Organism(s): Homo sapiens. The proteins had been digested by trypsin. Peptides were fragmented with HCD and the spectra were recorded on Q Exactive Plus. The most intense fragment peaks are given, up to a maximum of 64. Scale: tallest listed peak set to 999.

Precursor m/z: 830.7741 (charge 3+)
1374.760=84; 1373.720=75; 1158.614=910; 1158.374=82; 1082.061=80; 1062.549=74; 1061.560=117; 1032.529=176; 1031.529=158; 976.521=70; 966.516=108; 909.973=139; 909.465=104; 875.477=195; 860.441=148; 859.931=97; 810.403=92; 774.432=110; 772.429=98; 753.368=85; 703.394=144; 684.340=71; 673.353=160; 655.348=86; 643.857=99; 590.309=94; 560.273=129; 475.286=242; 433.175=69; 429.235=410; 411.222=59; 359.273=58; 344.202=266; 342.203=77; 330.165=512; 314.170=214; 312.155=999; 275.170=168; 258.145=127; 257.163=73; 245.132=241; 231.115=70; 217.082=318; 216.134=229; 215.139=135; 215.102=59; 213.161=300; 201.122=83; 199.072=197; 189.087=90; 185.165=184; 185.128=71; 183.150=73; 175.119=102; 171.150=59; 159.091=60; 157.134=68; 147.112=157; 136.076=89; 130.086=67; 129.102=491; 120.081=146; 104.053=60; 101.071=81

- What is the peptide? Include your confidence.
  DTLVMLVVDMSKPWTALDSLQK - 0.99

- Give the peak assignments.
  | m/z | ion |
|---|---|
| 312.155 | b3-H2O |
| 1158.614 | y10 |
| 330.165 | b3 |
| 129.102 | y1-H2O |
| 429.235 | b4 |
| 217.082 | b2 |
| 213.161 | LV internal |
| 475.286 | y4 |
| 245.132 | ML internal |
| 216.134 | SK internal |
| 314.170 | VVD internal |
| 199.072 | b2-H2O |
| 875.477 | y8 |
| 185.165 | LV-CO internal |
| 275.170 | y2 |
| 673.353 | b6 |
| 1031.529 | y18^2 |
| 147.112 | y1 |
| 703.394 | y6 |
| 909.973 | y16^2+i |
| 215.139 | TL internal |
| 560.273 | b5 |
| 258.145 | y2-NH3 |
| 1061.560 | y9 |
| 774.432 | y7 |
| 909.465 | y16^2 |
| 643.857 | y11^2 |
| 772.429 | b7 |
| 859.931 | y15^2 |
| 590.309 | y5 |
| 810.403 | y14^2 |
| 189.087 | a2 |
| 655.348 | b6-H2O |
| 201.122 | SL internal |
| 101.071 | imm. Q |
| 1373.720 | y12 |
| 185.128 | AL internal |
| 231.115 | VM internal |
| 433.175 | VDMS internal |
| 157.134 | AL-CO internal |
| 130.086 | y1-NH3 |
| 104.053 | imm. M |
| 159.091 | imm. W |
| 411.222 | b4-H2O |
| 215.102 | VD internal |

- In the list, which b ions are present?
  b2, b3, b4, b5, b6 and b7.

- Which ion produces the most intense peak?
  The peak at m/z 312.155 is the ion b3-H2O, which here means the first 3 residues (DTL), charge 1+ after loss of water.